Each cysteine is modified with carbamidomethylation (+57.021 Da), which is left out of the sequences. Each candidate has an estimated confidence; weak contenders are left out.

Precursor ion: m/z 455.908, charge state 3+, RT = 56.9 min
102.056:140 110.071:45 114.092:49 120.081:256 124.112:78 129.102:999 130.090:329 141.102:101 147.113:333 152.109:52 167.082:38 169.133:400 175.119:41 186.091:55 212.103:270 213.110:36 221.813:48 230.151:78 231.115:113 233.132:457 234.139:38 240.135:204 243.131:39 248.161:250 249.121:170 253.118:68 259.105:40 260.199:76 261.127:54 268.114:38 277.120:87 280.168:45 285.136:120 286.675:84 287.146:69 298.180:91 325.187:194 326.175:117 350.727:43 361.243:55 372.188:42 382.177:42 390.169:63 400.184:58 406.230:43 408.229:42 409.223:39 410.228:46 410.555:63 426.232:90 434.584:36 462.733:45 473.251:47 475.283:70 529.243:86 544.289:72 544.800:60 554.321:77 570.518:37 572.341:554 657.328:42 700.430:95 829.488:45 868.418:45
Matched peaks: 102.056: E immonium, 120.081: F immonium, 129.102: y1-H2O, 147.113: y1, 230.151: y2-H2O, 233.132: a2, 248.161: y2, 261.127: b2, 286.675: y5^2, 325.187: int PNI, 350.727: y6^2, 361.243: y3, 390.169: b3, 406.230: y7-H2O^2, 426.232: int PNIT, 475.283: y4, 544.289: y9-H2O^2, 554.321: y5-H2O, 572.341: y5, 700.430: y6, 829.488: y7
Plausible peptides: {"M(+15.99)IEFEKPNITK": 0.99}
Theoretical neutral mass: 1364.7010 Da
Stretches of unproven order: M1-I2

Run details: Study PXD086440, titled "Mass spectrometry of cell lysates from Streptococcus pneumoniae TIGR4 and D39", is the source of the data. Species listed for the study: Streptococcus pneumoniae TIGR4 and Streptococcus pneumoniae D39. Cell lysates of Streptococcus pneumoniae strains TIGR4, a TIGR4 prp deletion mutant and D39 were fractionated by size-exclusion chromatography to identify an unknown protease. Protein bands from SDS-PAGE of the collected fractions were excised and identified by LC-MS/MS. Experimental condition: strain: TIGR4; genotype: wild type; material: cell lysate; extract: size-exclusion fractions 4-5, >10 kDa, SDS-PAGE band. Digested with trypsin. Instrument | Q Exactive HF.